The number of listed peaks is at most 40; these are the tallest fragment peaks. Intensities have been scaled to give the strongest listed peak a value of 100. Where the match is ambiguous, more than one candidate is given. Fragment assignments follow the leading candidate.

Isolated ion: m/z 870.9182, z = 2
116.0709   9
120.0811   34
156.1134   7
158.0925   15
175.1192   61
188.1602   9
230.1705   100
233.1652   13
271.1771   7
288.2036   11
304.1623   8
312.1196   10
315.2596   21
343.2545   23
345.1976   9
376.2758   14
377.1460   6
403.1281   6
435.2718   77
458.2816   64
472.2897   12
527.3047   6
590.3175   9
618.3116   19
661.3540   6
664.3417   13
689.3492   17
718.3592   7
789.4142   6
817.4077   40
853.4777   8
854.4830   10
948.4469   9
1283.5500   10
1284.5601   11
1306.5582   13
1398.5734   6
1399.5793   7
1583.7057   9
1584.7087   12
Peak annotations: 175.1192 is y1, 288.2036 is y2, 435.2718 is y3, 664.3417 is y5, 1283.5500 is y10, 1398.5734 is y11, 343.2545 is b1, 458.2816 is b2, 618.3116 is b3, 689.3492 is b4, 817.4077 is b5, 948.4469 is b6, 1306.5582 is b9, 158.0925 is y1-NH3, 271.1771 is y2-NH3, 315.2596 is a1, 590.3175 is a3, 661.3540 is a4, 789.4142 is a5, 377.1460 is internal-NDF, 120.0811 is Imm-F, 230.1705 is cleaved tag, 1284.5601 is y10 M+1, 1399.5793 is y11 M+1
Rank 1: [TMT6plex]-LDC[Carbamidomethyl]AQMENDFLR, 99%
PTMs: a TMT 6/10/11-plex tag on the N-terminus and carbamidomethylation on C3
Chemical formula: C70[13C]4H118N19[15N]O24S2
Monoisotopic mass: 1739.8174 Da
Share of listed intensity explained: 80%
Backbone bonds with an ion: 10 of 11
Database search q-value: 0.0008
Protein: Myosin XVIIIb (Myo18b, E9PV66)
Location: 1562-1573
Organism: Mus musculus
Precursor neutral mass: 1739.822 Da

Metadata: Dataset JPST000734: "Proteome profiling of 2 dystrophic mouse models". Species of origin: Mus musculus. The sample: strain: C57BL/6 background; material: tibialis anterior muscle; health: mixed: healthy and Duchenne muscular dystrophy models; multiplexed genotypes: wild type, mdx, mdx52 (3 mice each); fraction: IEF fraction 14. Cleaved with trypsin. The peptide ions were fragmented by HCD; the mass spectrometer was Q Exactive.